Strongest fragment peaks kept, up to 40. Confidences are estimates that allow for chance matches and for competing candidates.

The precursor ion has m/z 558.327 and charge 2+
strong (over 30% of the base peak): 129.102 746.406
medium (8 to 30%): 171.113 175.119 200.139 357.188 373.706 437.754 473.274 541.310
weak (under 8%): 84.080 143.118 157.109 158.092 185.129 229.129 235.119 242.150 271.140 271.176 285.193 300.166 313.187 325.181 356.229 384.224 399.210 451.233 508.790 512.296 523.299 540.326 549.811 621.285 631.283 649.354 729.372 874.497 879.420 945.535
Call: VAAKPHLSHR
Estimated probability: 0.99
PTMs: none
Molecular formula: C49H82N18O12
Intensity explained: 67%
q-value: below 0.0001
Protein match: Uncharacterized protein (TGME49_250820, A0A125YIE5)
Taxon: Toxoplasma gondii
Measured neutral mass: 1114.639 Da
What each peak is: y6 (746.406), y1 (175.119), internal-AK (200.139), y6(2+) (373.706), y8(2+) (473.274), b2 (171.113), y7(2+) (437.754), y9(2+) (508.790), b3 (242.150), y8 (945.535), y5 (649.354), y4 (512.296), y6-NH3 (729.372), y7 (874.497), y3 (399.210), a2 (143.118), Imm-K-NH3 (84.080), internal-AAK (271.176), y1-NH3 (158.092), y5(2+) (325.181), p-NH3(2+) (549.811), y1-H2O (157.109), internal-PH (235.119)

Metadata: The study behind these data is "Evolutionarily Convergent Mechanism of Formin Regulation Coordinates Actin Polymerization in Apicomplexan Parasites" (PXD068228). Sample origin: Toxoplasma gondii ME49. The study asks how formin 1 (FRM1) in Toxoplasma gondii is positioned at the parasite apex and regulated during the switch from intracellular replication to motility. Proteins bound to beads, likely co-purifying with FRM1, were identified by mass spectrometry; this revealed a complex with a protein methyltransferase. Recorded for this sample: strain: ME49; extract: in-gel tryptic digest. Proteolytic enzyme: trypsin. Note that the instrument was Orbitrap Eclipse.